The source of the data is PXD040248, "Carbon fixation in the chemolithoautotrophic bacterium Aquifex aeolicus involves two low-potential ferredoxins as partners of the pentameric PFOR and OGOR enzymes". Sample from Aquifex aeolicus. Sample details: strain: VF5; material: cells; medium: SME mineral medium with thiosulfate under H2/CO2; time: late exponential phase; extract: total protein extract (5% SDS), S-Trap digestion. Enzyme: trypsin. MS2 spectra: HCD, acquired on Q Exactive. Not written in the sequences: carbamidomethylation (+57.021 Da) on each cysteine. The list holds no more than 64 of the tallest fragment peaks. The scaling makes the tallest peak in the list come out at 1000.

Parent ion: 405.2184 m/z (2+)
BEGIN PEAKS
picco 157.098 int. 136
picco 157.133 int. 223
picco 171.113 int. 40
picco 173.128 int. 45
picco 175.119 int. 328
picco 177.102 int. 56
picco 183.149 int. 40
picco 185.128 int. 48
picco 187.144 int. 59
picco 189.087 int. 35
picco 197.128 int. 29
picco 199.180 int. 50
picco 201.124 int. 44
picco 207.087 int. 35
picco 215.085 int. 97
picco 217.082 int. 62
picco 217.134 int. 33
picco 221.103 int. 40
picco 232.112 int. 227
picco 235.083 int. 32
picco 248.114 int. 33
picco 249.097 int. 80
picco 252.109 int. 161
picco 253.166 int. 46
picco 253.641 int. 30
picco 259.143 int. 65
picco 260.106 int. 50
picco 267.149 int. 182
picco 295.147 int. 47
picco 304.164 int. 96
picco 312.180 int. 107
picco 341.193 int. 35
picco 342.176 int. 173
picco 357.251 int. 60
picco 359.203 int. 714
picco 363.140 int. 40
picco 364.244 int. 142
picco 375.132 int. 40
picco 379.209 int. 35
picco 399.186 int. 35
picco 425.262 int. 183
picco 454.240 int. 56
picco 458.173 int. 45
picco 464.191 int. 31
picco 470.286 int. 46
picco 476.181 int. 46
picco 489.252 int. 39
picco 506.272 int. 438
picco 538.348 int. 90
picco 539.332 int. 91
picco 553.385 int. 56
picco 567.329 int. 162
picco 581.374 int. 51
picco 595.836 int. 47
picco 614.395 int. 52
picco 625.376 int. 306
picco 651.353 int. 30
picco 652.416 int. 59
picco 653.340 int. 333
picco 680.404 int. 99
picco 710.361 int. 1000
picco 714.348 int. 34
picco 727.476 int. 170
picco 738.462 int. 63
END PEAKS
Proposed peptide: VGFFPSR (prob. 0.99)
Modified residues: none
Chemical formula: C39H56N10O9
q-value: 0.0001
Protein match: Uncharacterized protein aq_1163 (aq_1163, O67227)
Order not shown by the fragments: P5-S6
Peak identities: 157.098: b2, 175.119: y1, 253.641: y4^2, 304.164: b3, 341.193: y3-H2O, 342.176: y3-NH3, 359.203: y3, 506.272: y4, 653.340: y5, 710.361: y6